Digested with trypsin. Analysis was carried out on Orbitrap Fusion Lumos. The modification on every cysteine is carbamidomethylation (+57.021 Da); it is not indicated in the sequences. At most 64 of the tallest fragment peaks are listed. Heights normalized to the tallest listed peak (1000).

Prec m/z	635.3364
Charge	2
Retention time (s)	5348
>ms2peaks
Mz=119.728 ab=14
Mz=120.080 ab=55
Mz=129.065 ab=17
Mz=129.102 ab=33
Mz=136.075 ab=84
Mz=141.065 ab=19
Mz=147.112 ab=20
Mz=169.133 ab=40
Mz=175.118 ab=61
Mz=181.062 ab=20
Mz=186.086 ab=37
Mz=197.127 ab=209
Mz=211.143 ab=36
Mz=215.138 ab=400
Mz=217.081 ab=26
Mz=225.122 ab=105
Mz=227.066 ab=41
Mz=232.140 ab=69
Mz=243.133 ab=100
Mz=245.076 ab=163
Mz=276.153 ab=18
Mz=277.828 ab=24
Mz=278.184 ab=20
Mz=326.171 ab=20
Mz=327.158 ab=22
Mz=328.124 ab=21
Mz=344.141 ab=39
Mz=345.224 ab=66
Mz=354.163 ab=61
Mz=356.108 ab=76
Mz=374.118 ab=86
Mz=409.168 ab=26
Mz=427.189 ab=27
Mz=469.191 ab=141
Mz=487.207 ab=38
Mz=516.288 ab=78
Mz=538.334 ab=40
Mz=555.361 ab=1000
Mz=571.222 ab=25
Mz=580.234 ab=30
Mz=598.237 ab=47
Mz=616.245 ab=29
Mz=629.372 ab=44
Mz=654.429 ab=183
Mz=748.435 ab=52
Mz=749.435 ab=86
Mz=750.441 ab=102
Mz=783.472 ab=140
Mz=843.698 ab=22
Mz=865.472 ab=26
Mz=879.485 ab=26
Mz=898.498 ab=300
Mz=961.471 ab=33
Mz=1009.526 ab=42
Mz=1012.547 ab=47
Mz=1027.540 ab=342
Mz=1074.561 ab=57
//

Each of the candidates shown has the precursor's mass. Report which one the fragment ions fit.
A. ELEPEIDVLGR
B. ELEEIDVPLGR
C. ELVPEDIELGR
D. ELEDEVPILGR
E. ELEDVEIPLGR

Option D, ELEDEVPILGR. Matches among the b and y ions: 6 for A, 6 for B, 5 for C, 12 for D and 10 for E.

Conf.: very high, 99%
Explained peaks:
- 555.36: y5
- 215.14: a2
- 1027.54: y9
- 898.50: y8
- 197.13: int. VP
- 654.43: y6
- 245.08: int. ED
- 469.19: b4-H2O
- 783.47: y7
- 225.12: b2-H2O
- 243.13: b2
- 374.12: int. EDE
- 356.11: int. EDE-H2O
- 232.14: y2
- 345.22: y3
- 175.12: y1
- 354.16: b3-H2O
- 598.24: b5-H2O
- 1009.53: y9-H2O
- 227.07: int. ED-H2O
- 169.13: int. VP-CO
- 538.33: y5-NH3
- 487.21: b4
- 211.14: int. PI
- 616.25: b5
- 217.08: int. ED-CO
- 278.18: y5++
- 326.17: int. EVP